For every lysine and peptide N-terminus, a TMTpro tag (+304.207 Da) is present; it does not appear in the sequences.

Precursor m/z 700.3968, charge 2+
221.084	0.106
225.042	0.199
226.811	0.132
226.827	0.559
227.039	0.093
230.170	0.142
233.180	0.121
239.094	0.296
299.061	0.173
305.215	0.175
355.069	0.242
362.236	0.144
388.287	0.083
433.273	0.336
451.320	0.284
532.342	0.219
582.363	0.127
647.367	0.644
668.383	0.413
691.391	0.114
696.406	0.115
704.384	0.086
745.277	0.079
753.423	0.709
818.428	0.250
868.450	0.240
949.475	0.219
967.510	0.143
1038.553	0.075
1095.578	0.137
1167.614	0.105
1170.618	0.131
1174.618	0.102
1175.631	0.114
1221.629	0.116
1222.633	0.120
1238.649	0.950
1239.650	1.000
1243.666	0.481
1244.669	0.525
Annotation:
mz,ion
451.32,y1 +K
582.36,y2 +M
696.41,y3 +N
753.42,y4 +G
868.45,y5 +D
967.51,y6 +V
1038.55,y7 +A
362.24,b1 +G
433.27,b2 +A
532.34,b3 +V
647.37,b4 +D
704.38,b5 +G
818.43,b6 +N
949.48,b7 +M
691.39,parent-H2O(2+)
305.22,cleaved tag
Proposed sequence: GAVDGNMK
Assignment confidence: confident, 99%
Chemical formula: C47[13C]14H104N12[15N]4O18S
Calculated mass: 1398.7786 Da
Share of listed intensity explained: 38%
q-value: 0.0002
From protein: Outer membrane receptor for transport of vitamin B12, E colicins, and bacteriophage BF23 (btuB, Q6MHH3)
Organism: Bdellovibrio bacteriovorus
Neutral mass: 1398.779 Da
Residues whose order the peaks leave open: none

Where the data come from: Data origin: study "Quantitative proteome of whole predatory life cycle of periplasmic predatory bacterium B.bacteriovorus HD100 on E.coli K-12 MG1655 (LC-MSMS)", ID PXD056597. Organism of origin: Bdellovibrio bacteriovorus HD100. Experimental condition: strain: HD100 and K-12 MG1655; material: cell pellet; genotype: wild type; medium: Ca/HEPES buffer. Proteins were cut into peptides with trypsin. The instrument in this experiment was Orbitrap Fusion Lumos.